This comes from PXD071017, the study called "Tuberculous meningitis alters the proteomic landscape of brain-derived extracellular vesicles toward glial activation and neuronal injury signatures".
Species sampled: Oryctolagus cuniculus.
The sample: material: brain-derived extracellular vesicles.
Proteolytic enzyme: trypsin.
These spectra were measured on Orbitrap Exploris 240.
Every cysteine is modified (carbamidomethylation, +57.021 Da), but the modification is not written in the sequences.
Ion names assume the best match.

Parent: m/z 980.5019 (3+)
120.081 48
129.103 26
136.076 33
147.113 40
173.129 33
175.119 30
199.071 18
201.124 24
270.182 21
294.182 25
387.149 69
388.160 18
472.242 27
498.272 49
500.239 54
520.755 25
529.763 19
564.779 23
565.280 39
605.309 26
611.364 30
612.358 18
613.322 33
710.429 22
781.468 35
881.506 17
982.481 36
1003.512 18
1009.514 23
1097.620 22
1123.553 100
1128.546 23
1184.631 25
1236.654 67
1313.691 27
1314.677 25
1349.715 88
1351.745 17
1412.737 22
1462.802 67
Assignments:
y1 147.113
y2 294.182
y4 498.272
y5 611.364
y6 710.429
y7 781.468
b13 1128.546
y1-18 129.103
F immonium 120.081
Proposed peptide: TGPAATTLADSAAAESLVESSEVAVIGFFK, probability 60%
Precursor neutral mass: 2938.484 Da